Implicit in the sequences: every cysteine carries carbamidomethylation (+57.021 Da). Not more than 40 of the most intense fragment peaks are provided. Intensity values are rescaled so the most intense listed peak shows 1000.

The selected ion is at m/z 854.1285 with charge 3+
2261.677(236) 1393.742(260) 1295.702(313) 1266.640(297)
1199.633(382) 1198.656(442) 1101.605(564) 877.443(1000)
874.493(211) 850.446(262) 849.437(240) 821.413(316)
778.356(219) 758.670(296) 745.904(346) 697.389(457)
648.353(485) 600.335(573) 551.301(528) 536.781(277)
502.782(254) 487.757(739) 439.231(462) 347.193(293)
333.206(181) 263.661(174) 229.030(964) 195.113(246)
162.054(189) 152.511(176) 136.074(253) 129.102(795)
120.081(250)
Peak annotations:
  502.78 y10²⁺
  1101.61 y11 +P
  551.30 y11²⁺
  1198.66 y12 +P
  1295.70 y13 +P
  648.35 y13²⁺
  877.44 b9
  439.23 b9²⁺
  487.76 b10²⁺ +P
Call: [+42.0106]-AAPEPARAAPPPPPPPPPPPGADRVV
Confidence: 0.60
Other contenders: -

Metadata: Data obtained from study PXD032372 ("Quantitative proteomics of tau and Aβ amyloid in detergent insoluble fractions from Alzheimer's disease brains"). The material is from Homo sapiens. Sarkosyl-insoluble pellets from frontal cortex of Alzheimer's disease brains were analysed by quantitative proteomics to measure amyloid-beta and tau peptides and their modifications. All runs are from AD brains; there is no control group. Recorded for this sample: material: frontal cortex; clinical group: Alzheimer's disease. Proteolysis: Lys-N. The measurements used Orbitrap Eclipse as the mass spectrometer and HCD for fragmentation.